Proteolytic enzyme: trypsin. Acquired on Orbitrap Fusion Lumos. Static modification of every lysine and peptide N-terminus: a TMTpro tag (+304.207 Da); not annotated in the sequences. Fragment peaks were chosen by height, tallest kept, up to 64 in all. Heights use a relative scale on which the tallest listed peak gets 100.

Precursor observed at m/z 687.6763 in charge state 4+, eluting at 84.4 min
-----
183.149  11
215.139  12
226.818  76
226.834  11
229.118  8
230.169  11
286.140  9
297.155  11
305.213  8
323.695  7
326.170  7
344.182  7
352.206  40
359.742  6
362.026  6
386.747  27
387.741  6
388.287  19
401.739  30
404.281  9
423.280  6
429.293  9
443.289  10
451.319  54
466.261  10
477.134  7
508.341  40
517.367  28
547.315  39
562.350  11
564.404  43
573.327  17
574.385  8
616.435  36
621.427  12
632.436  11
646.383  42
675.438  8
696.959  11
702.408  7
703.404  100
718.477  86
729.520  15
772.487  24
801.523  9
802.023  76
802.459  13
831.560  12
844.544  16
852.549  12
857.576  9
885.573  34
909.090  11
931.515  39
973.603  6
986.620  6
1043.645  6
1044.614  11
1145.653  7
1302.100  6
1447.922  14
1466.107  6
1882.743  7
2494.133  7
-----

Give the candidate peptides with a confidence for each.
GNAVGVELTPLEKLPIGK - near certain

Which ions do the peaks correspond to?
b5 at 703.404 | y4 at 718.477 | y9^2+ at 802.023 | y1 at 451.319 | b4 at 646.383 | y2 at 508.341 | b7 at 931.515 | b3 at 547.315 | internal PLEKL at 885.573 | internal PLEK at 772.487 | y3 at 621.427 | internal LT at 215.139 | y5 at 831.560 | y10^2+ at 852.549 | y6^2+ at 632.436 | internal EK at 562.350 | y11^2+ at 909.090 | y7^2+ at 696.959 | internal GVE at 286.140 | whole tag at 305.213 | internal LEK at 675.438 | internal VE at 229.118 | internal ELT-18 at 326.170 | internal ELT at 344.182 | b9 at 1145.653 | y4^2+ at 359.742 | y12^2+ at 973.603

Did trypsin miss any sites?
After K13; 1 in total.

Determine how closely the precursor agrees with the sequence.
Taking 687.6767 as the calculated m/z, the error equals -0.6 ppm.

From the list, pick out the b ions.
b3, b4, b5, b7 and b9.